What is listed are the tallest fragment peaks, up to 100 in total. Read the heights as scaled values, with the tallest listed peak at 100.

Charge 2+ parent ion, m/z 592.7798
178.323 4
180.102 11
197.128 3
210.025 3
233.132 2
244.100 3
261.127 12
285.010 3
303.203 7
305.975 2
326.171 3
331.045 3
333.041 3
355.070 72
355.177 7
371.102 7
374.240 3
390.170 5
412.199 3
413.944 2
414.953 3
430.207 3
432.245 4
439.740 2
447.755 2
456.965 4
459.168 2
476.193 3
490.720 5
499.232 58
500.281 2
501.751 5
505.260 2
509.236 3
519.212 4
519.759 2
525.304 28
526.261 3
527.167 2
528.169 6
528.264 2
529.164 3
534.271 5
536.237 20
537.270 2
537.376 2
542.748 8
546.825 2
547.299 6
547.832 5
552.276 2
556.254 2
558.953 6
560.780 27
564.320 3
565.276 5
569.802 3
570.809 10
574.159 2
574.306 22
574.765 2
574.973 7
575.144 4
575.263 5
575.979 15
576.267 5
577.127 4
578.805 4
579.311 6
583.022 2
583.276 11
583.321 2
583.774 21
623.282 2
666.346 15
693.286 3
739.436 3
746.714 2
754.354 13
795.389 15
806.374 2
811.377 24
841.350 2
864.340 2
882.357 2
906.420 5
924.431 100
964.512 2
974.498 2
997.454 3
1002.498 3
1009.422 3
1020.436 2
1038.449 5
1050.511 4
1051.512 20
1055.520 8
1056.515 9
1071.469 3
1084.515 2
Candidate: LM(+15.99)EESFEGVK
Probability: 0.99
Could also be: -
Modifications: oxidation on M2 | Intensity explained: 34% | Species: Staphylococcus aureus | Precursor neutral mass: 1183.545 Da
Peak labels: 303.20 -> y3+ +GVK, 432.25 -> y4+ +E, 579.31 -> y5+ +F, 666.35 -> y6+ +S, 795.39 -> y7+ +E, 924.43 -> y8+ +E, 1071.47 -> y9+ +M(+15.99), 536.24 -> y9++, 261.13 -> b2+ +LM(+15.99), 390.17 -> b3+ +E, 519.21 -> b4+ +E, 882.36 -> b7+ +SFE, 1038.45 -> b9+ +GV, 906.42 -> y8-H2O+, 197.13 -> b2-CH4SO+, 326.17 -> b3-CH4SO+, 864.34 -> b7-H2O+, 1020.44 -> b9-H2O+, 233.13 -> a2+, 560.78 -> precursor-CH4SO++, 583.77 -> precursor-H2O++

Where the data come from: Species: Staphylococcus aureus. Recorded for this sample: strain: USA300 JE2; material: cells; medium: tryptic soy agar with 100 mM MgCl2; time: 24 h growth; extract: streptavidin enrichment of probe-labelled proteins. Proteolytic enzyme: trypsin. Instrument used: LTQ Orbitrap. Fragmentation used: CID.